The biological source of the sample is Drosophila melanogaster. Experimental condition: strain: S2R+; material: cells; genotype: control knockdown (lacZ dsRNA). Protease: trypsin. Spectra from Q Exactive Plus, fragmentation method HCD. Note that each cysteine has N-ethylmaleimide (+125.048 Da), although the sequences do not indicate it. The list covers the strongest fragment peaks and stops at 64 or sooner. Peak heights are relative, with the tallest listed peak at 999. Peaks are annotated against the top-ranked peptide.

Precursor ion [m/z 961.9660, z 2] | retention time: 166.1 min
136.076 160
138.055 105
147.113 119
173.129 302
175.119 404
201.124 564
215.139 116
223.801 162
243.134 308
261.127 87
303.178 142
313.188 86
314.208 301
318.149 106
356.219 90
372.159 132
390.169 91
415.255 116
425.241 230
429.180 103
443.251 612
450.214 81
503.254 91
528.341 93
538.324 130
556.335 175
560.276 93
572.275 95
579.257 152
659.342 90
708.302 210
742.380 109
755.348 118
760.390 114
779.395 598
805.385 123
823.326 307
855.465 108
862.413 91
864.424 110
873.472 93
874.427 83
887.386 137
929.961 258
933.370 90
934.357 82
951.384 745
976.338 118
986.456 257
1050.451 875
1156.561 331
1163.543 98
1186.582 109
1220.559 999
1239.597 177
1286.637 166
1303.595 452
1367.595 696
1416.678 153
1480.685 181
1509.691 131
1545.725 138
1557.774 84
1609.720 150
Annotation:
  175.119 y1
  303.178 y2
  450.214 y3
  579.257 y4
  708.302 y5
  823.326 y6
  951.384 y7
  1050.451 y8
  1163.543 y9
  1220.559 y10
  1367.595 y11
  1480.685 y12
  1609.720 y13
  201.124 b2
  314.208 b3
  443.251 b4
  556.335 b5
  760.390 b7
  873.472 b8
  887.386 y7-CH4SO
  933.370 y7-H2O
  934.357 y7-NH3
  986.456 y8-CH4SO
  1156.561 y10-CH4SO
  1303.595 y11-CH4SO
  1416.678 y12-CH4SO
  1545.725 y13-CH4SO
  425.241 b4-H2O
  538.324 b5-H2O
  742.380 b7-H2O
  855.465 b8-H2O
  173.129 a2
  415.255 a4
  528.341 a5
  929.961 precursor-CH4SO 2+
  215.139 int IE-CO
  243.134 int IE
  261.127 int IM[Oxidation]
  318.149 int IM[Oxidation]G
  356.219 int IIE
  372.159 int EIM[Oxidation]-H2O
  390.169 int EIM[Oxidation]
  503.254 int IEIM[Oxidation]
Putative IDs:
1) SIIEIM[Oxidation]GLVQDEEM[Oxidation]QR | 99%
PTMs: oxidation on M6 and oxidation on M14
Monoisotopic mass: 1921.9125 Da
Share of listed intensity explained: 79%
Backbone bonds with an ion: 14 of 15
Source protein: GH16847p (Tbc1d8-9, Q9VP46)
Protein positions: 1144-1159
Observed mass: 1921.917 Da